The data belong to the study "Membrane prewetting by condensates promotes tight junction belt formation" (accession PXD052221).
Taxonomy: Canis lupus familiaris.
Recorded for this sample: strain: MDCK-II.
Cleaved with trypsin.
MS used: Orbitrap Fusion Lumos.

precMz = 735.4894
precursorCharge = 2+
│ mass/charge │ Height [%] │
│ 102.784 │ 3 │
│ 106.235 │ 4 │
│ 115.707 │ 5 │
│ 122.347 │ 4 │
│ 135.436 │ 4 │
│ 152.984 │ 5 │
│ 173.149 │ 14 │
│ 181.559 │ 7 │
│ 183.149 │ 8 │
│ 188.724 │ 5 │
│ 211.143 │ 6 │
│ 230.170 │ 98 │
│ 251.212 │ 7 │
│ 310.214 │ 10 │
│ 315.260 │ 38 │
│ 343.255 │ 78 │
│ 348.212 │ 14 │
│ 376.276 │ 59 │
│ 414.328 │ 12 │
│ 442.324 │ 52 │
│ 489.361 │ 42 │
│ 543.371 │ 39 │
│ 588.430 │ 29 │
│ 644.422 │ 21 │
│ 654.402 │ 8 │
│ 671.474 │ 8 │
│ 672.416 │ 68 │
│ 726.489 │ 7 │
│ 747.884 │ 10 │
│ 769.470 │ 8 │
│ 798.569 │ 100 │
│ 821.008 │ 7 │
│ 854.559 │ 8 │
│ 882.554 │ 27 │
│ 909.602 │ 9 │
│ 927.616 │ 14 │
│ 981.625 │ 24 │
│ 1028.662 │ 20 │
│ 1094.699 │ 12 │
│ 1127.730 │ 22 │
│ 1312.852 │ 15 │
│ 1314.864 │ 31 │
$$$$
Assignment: [+229.1629]-LVTEPLVLK[+229.1629]
Confidence in the match: 99%
Also possible: nothing close
PTMs: a TMT 6/10/11-plex tag on the N-terminus and a TMT 6/10/11-plex tag on K9
Calculated mass: 1468.9634 Da
Precursor error: +0.5 ppm
Intensity explained: 85%
Organism: Canis lupus
Observed mass: 1468.964 Da
Peaks accounted for: int PL-28 183.149, int PL 211.143, tag ion 230.170, int PLV 310.214, a1 315.260, b1 343.255, y1 376.276, a2 414.328, b2 442.324, y2 489.361, b3 543.371, y3 588.430, a4 644.422, b4-18 654.402, b4 672.416, prec-18^2 726.489, b5 769.470, y5 798.569, a6 854.559, b6 882.554, y6-18 909.602, y6 927.616, b7 981.625, y7 1028.662, b8 1094.699, y8 1127.730